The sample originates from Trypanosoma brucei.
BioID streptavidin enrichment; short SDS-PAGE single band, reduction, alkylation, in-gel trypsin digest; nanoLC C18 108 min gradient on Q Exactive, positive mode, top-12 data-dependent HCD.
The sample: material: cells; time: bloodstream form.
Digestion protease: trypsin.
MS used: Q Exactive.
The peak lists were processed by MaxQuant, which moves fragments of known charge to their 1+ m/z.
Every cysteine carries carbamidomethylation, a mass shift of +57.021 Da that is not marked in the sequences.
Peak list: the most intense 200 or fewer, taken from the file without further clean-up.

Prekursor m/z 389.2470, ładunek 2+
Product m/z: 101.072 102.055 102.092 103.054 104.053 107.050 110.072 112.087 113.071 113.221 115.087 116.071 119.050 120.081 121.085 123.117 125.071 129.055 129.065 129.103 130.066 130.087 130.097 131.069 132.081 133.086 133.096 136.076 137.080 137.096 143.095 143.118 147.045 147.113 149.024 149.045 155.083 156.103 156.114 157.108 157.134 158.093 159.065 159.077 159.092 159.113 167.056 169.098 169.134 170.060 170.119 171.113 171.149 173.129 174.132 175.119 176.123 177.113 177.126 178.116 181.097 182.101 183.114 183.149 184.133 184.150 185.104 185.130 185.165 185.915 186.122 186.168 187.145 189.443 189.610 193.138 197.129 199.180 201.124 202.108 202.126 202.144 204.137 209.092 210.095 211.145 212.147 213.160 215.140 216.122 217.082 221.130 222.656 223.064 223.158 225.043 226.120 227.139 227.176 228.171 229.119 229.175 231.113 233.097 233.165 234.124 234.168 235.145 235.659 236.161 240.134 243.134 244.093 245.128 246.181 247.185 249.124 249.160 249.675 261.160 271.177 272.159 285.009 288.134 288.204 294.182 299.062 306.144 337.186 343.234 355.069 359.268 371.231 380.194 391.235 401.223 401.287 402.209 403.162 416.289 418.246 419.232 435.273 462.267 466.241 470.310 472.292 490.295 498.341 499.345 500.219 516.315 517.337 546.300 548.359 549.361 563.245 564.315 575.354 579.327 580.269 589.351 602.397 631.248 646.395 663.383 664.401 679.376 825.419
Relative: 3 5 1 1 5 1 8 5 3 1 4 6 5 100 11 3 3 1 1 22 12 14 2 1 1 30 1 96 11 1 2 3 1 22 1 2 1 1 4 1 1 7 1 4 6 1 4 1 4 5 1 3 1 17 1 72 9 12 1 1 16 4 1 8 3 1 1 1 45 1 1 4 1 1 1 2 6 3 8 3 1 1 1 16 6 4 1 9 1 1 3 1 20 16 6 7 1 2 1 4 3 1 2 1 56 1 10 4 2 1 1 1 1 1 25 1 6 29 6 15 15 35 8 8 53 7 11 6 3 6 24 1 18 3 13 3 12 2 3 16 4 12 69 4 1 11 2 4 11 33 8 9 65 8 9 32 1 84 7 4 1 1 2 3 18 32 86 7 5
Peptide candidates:
#1 IFTGLVK 99%
Modifications: none
Monoisotopic mass: 776.4796 Da
Cleavages seen: 6 of 6
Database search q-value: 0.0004
Fragment ions: {"120.08": "imm. F", "121.09": "imm. F isotope", "129.10": "y1-18", "130.09": "y1-17", "147.11": "y1", "228.17": "y2-18", "229.18": "y2-18 isotope", "233.17": "a2", "234.17": "a2 isotope", "246.18": "y2", "247.19": "y2 isotope", "261.16": "b2", "272.16": "int. TGL", "288.13": "int. FTG-18", "306.14": "int. FTG", "359.27": "y3", "371.23": "int. TGLV", "391.24": "a4", "401.22": "b4-18", "416.29": "y4", "419.23": "b4", "517.34": "y5", "646.40": "y6-18", "664.40": "y6"}